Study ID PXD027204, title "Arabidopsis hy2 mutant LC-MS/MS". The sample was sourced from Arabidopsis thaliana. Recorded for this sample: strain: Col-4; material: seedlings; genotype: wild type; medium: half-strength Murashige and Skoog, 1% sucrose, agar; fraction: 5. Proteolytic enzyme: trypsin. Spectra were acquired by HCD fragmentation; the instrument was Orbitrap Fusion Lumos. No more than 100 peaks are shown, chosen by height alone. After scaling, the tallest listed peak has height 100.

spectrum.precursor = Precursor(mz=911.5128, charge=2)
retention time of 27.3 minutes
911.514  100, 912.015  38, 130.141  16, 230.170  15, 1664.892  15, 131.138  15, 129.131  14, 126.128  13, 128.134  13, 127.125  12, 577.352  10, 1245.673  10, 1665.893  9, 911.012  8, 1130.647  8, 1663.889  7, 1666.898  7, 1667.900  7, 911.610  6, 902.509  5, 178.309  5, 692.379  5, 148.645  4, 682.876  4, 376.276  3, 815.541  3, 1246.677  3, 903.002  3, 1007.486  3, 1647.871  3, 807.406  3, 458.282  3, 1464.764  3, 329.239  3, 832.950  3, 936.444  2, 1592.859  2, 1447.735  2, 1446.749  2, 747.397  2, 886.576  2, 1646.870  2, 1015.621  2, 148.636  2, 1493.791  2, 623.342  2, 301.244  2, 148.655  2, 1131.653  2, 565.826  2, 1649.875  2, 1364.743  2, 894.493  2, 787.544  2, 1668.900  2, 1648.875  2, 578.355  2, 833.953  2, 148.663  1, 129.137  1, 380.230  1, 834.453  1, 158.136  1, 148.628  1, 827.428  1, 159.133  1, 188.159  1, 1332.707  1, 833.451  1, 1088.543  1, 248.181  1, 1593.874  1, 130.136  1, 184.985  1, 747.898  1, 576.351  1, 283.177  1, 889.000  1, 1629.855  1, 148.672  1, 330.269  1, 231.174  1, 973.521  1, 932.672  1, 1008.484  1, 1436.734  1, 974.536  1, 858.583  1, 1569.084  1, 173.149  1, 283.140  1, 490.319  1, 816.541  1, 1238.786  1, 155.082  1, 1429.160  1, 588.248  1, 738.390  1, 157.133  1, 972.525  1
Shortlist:
1. (tmt)-VEK(tmt)AEDDSNK(tmt) 99%
Error: +1.2 ppm; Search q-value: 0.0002; Measured neutral mass: 1821.011 Da
Peak labels:
| m/z | ion |
|---|---|
| 126.128 | reporter ion |
| 127.125 | reporter ion |
| 128.134 | reporter ion |
| 129.131 | reporter ion |
| 129.137 | reporter ion |
| 130.136 | reporter ion |
| 130.141 | reporter ion |
| 131.138 | reporter ion |
| 230.170 | cleaved tag |
| 231.174 | cleaved tag iso1 |
| 301.244 | a1 |
| 329.239 | b1 |
| 376.276 | y1 |
| 458.282 | b2 |
| 490.319 | y2 |
| 565.826 | b6++ |
| 577.352 | y3 |
| 578.355 | y3 iso1 |
| 623.342 | b7++ |
| 682.876 | y8++ |
| 692.379 | y4 |
| 738.390 | y9-H2O++ |
| 747.397 | y9++ |
| 747.898 | y9++ iso1 |
| 787.544 | a3 |
| 807.406 | y5 |
| 815.541 | b3 |
| 816.541 | b3 iso1 |
| 858.583 | a4 |
| 886.576 | b4 |
| 902.509 | prec-H2O++ |
| 911.514 | prec++ |
| 912.015 | prec++ iso1 |
| 936.444 | y6 |
| 1007.486 | y7 |
| 1008.484 | y7 iso1 |
| 1015.621 | b5 |
| 1130.647 | b6 |
| 1131.653 | b6 iso1 |
| 1245.673 | b7 |
| 1246.677 | b7 iso1 |
| 1332.707 | b8 |
| 1364.743 | y8 |
| 1446.749 | b9 |
| 1493.791 | y9 |